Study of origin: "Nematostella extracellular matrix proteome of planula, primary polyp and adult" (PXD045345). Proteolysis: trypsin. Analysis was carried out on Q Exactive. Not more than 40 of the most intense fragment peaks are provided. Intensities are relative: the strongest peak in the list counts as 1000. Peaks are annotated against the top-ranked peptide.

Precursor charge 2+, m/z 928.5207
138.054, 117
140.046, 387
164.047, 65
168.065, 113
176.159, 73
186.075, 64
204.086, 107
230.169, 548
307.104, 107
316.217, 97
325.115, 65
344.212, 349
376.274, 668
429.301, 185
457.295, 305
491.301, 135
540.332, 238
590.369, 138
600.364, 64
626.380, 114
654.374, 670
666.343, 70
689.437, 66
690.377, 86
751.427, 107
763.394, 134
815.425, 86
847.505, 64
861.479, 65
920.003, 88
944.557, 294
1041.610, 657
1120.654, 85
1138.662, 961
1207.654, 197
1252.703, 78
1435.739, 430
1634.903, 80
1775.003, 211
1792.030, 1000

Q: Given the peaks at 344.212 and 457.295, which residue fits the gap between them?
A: They sit 113.083 apart, and that matches leucine or isoleucine (L/I) (residue mass 113.084).

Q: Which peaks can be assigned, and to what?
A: y1 376.274, y2 491.301, y3 590.369, y4 689.437, y6 847.505, y7 944.557, y8 1041.610, y9 1138.662, y10 1252.703, b1 344.212, b2 457.295, b5 815.425, y9-H2O 1120.654, b3-CH4SO 540.332, b4-CH4SO 654.374, b5-CH4SO 751.427, a1 316.217, a2 429.301, precursor-NH3++ 920.003, cleaved tag 230.169

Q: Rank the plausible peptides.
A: {"[TMT6plex]-NLM[Oxidation]NPPPGTVVDK[TMT6plex]": "99%"}

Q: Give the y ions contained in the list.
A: y1, y2, y3, y4, y6, y7, y8, y9 and y10.

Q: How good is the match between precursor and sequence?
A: Theory gives m/z 928.5212; the error is then -0.6 ppm.

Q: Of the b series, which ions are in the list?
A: b1, b2 and b5.